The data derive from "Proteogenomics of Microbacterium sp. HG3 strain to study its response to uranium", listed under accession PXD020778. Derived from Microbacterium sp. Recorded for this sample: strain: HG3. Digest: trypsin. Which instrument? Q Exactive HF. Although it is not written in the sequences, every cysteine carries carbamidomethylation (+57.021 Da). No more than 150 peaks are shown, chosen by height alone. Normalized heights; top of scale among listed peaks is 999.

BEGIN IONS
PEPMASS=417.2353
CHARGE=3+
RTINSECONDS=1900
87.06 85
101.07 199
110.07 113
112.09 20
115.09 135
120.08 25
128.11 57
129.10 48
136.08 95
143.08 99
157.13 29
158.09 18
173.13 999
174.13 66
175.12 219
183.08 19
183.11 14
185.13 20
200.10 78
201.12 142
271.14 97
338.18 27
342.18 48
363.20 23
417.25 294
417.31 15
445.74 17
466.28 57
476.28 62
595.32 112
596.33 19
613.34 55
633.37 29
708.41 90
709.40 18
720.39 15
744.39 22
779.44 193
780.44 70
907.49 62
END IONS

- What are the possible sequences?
  1) SLAAQAIEKYR: 0.99

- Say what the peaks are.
    101.07 immonium Q
  112.09 immonium R-17
  115.09 int. AA-28
  136.08 immonium Y
  143.08 int. AA
  157.13 int. LA-28
  158.09 y1-17
  173.13 a2
  174.13 a2 13C
  175.12 y1
  183.11 b2-18
  185.13 int. LA
  200.10 int. AQ
  201.12 b2
  271.14 int. AAQ
  338.18 y2
  342.18 int. AAQA
  445.74 y7-17^2
  466.28 y3
  595.32 y4
  596.33 y4 13C
  708.41 y5
  779.44 y6
  780.44 y6 13C

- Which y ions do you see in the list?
  y1, y2, y3, y4, y5 and y6.